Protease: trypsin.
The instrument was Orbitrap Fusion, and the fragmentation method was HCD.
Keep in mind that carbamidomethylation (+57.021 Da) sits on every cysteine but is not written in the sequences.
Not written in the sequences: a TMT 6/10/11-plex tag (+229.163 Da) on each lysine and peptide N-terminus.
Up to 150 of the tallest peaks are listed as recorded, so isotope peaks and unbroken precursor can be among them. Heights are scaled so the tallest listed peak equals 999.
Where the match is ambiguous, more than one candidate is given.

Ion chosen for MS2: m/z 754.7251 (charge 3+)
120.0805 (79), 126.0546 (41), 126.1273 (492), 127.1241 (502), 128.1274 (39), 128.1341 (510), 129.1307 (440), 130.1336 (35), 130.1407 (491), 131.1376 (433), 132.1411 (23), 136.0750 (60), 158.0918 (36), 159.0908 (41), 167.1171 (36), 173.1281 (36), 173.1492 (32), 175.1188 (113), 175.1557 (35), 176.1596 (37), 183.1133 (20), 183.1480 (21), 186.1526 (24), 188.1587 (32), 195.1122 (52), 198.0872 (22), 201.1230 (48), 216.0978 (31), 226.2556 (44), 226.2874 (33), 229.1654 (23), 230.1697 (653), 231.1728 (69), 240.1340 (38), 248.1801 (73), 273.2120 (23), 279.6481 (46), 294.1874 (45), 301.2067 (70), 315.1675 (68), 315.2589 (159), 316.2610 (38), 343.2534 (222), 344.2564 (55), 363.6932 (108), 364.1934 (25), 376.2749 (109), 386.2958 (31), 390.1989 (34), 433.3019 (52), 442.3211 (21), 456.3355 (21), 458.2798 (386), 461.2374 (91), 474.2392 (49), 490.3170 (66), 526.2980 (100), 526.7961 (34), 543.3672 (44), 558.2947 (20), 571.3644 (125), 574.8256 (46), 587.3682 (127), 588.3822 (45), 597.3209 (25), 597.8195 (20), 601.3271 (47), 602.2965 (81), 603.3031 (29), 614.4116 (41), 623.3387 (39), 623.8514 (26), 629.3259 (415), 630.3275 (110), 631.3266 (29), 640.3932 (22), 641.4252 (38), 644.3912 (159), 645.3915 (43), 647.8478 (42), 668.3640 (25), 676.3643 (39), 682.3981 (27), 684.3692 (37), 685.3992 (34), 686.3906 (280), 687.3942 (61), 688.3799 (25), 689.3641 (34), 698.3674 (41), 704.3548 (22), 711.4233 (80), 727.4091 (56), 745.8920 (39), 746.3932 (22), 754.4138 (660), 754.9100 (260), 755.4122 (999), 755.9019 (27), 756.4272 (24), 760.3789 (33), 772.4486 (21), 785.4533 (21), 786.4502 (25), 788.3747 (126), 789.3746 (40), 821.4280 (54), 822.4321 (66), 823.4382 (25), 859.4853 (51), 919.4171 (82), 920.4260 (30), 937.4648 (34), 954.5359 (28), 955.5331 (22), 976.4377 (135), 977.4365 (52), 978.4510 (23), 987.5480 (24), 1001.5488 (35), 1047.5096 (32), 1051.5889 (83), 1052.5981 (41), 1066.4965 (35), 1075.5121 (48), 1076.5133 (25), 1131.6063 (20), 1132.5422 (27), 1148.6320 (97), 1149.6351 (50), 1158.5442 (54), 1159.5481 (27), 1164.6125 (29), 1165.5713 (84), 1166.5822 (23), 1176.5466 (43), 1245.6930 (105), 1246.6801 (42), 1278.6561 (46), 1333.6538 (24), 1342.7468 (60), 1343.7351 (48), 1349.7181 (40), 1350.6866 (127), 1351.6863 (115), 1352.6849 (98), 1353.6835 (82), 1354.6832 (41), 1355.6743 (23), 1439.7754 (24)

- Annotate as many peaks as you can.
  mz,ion
126.1273,reporter
127.1241,reporter
128.1274,reporter
128.1341,reporter
129.1307,reporter
130.1336,reporter
130.1407,reporter
131.1376,reporter
132.1411,reporter M+1
159.0908,Imm-W
230.1697,whole tag
231.1728,whole tag M+1
294.1874,y4++
376.2749,y1
433.3019,y2
474.2392,b2
490.3170,y3
587.3682,y4
602.2965,b3
603.3031,b3 M+1
644.3912,y5
645.3915,y5 M+1
760.3789,a4
772.4486,y6
788.3747,b4
789.3746,b4 M+1
859.4853,y7
919.4171,b5
920.4260,b5 M+1
976.4377,b6
977.4365,b6 M+1
987.5480,y8
1047.5096,a7
1075.5121,b7
1076.5133,b7 M+1
1158.5442,b8-H2O
1159.5481,b8-H2O M+1
1176.5466,b8

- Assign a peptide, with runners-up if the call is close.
  EDQWMGVTVQSQGPGGK
Match probability: 99%

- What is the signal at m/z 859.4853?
  For m/z 859.4853, the assignment is y7: the last 7 residues (SQGPGGK), charge 1+.

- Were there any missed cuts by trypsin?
  No missed cleavages.

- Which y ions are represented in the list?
  y1, y2, y3, y4, y5, y6, y7 and y8.